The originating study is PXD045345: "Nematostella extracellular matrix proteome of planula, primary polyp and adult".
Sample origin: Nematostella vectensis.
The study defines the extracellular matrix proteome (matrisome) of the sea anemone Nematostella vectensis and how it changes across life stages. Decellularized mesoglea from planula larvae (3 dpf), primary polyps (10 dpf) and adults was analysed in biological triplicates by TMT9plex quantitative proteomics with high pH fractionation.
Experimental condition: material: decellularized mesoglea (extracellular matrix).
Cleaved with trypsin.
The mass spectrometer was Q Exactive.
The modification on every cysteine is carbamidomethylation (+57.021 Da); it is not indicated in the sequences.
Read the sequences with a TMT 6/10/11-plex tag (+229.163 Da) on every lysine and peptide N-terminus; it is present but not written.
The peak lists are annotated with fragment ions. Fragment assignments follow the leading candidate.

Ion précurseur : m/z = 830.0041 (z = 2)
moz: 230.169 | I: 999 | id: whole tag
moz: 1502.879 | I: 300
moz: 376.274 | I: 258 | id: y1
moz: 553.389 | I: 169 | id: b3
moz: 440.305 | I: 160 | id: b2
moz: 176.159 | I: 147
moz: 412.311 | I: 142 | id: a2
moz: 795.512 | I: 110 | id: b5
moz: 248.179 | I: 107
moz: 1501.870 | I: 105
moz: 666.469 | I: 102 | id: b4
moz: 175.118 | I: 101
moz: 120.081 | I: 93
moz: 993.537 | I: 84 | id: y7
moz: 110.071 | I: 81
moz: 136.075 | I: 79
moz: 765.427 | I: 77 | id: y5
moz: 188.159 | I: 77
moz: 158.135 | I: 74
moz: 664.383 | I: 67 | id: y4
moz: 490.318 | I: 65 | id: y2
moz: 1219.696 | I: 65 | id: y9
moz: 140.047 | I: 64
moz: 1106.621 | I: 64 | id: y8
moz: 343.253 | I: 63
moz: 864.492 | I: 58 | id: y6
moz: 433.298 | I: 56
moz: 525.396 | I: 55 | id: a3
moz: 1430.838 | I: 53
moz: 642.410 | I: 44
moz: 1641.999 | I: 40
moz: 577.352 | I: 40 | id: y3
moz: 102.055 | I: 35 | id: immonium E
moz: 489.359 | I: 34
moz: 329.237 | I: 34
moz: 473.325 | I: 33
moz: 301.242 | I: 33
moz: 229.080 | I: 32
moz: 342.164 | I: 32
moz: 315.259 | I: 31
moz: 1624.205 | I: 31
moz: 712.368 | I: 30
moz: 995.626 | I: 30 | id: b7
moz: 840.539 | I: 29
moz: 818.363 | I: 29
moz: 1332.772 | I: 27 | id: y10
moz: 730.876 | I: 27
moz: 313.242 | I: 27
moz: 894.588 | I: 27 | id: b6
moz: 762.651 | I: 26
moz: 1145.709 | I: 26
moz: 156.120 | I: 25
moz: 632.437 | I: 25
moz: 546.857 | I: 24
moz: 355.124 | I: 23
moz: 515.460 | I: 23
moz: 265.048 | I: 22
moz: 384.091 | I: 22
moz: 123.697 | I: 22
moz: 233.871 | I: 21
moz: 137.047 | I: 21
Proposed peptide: PILLEVTSSNK
P(correct): 99%
Modified residues: only the fixed ones; Molecular formula: C69[13C]8H133N15[15N]2O22; Theoretical neutral mass: 1658.0020 Da; Precursor mass error: -5.0 ppm; Share of listed intensity explained: 55%; Cleavages seen: 10 of 10; Protein's organism: Nematostella vectensis; Termini: one end was not made by the enzyme; Residues the ladder does not order: none